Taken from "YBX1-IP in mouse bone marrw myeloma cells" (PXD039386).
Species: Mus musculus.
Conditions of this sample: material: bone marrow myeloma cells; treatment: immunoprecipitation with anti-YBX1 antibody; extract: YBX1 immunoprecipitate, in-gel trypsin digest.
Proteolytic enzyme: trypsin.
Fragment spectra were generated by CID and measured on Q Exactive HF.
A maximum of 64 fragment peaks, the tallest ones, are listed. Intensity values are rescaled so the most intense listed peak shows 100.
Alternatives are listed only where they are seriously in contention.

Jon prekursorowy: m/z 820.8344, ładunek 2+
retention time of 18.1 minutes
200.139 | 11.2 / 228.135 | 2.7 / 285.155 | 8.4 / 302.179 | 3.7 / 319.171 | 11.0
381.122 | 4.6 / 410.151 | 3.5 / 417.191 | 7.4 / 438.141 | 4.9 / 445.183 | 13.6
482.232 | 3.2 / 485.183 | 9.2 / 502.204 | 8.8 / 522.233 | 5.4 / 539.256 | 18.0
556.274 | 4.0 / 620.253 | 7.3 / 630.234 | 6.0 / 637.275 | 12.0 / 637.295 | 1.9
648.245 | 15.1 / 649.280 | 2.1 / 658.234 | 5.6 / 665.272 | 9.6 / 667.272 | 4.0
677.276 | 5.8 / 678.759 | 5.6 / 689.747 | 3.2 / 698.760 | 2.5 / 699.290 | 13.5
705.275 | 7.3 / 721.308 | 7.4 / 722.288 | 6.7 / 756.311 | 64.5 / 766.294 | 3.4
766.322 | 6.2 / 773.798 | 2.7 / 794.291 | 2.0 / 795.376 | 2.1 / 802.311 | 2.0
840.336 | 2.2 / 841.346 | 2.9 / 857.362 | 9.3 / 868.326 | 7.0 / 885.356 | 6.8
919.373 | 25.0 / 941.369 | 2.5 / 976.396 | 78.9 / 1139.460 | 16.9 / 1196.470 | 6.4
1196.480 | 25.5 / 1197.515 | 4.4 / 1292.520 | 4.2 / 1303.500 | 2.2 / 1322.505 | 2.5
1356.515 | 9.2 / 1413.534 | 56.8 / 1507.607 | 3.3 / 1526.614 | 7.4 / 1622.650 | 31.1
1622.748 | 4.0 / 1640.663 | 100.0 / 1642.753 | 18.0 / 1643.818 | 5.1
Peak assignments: 319.171 [y3] | 482.232 [y4] | 539.256 [y5] | 699.290 [y6] | 756.311 [y7] | 919.373 [y8] | 976.396 [y9] | 1139.460 [y10] | 1196.480 [y11] | 1356.515 [y12] | 678.759 [y12++] | 1413.534 [y13] | 1526.614 [y14] | 228.135 [b2] | 285.155 [b3] | 445.183 [b4] | 502.204 [b5] | 665.272 [b6] | 722.288 [b7] | 885.356 [b8] | 1322.505 [b12] | 522.233 [y5-NH3] | 698.760 [y13-NH3++] | 200.139 [a2] | 417.191 [a4] | 637.275 [a6] | 857.362 [a8] | 1640.663 [parent] | 381.122 [int. C[Carbamidomethyl]GY]
Leading candidate: [Carbamidomethyl]-GLGC[Carbamidomethyl]GYGYGC[Carbamidomethyl]GYGSR, 80% / another sequence or form, 20%
Measured neutral mass: 1639.654 Da